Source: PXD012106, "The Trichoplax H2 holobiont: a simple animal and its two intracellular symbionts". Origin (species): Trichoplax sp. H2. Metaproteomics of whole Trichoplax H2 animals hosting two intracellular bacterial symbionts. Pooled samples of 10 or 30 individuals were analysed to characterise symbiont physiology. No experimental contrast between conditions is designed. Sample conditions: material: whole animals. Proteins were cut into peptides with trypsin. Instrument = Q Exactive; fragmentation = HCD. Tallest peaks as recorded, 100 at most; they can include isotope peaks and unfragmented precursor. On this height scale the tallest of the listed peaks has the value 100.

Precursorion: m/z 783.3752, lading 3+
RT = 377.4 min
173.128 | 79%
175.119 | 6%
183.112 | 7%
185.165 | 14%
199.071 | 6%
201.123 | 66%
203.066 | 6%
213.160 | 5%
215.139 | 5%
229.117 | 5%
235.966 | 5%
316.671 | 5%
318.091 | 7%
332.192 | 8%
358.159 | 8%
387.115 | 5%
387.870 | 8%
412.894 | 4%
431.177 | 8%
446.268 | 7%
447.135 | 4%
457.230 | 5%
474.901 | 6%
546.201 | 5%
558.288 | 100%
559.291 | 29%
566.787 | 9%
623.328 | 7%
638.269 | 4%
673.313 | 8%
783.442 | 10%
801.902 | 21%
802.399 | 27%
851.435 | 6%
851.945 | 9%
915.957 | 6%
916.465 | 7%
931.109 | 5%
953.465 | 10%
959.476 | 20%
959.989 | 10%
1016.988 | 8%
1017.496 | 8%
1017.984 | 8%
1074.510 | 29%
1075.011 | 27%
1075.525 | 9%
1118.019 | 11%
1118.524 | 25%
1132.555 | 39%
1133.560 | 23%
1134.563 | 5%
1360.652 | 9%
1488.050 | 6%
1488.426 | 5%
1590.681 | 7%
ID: LSDDSEVLEDLPSKFDPENAK (99%)
PTMs: none | Monoisotopic mass: 2347.1067 Da | Precursor error: -1.3 ppm | Matched intensity: 80% | From protein: Uncharacterized protein (TRIADDRAFT_52683, B3RJU7) | Residues: 39-59
Peak assignments:
- a2, 173.13
- b2-H2O, 183.11
- int VL-CO, 185.17
- b2, 201.12
- int SD, 203.07
- int VL, 213.16
- int EV, 229.12
- int SDD, 318.09
- y3, 332.19
- int LED, 358.16
- b4, 431.18
- int DDSE, 447.14
- int VLED, 457.23
- y5, 558.29
- y5 M+1, 559.29
- y10²⁺, 566.79
- y11²⁺, 623.33
- y6, 673.31
- y14²⁺, 801.90
- y14²⁺ M+1, 802.40
- y15²⁺, 851.44
- y16²⁺, 915.96
- y16²⁺ M+1, 916.47
- y17²⁺, 959.48
- y18²⁺, 1016.99
- y18²⁺ M+1, 1017.50
- y19²⁺, 1074.51
- y19²⁺ M+1, 1075.01
- y20²⁺, 1118.02
- y20²⁺ M+1, 1118.52
- y10, 1132.56
- y10 M+1, 1133.56
- y10 M+2, 1134.56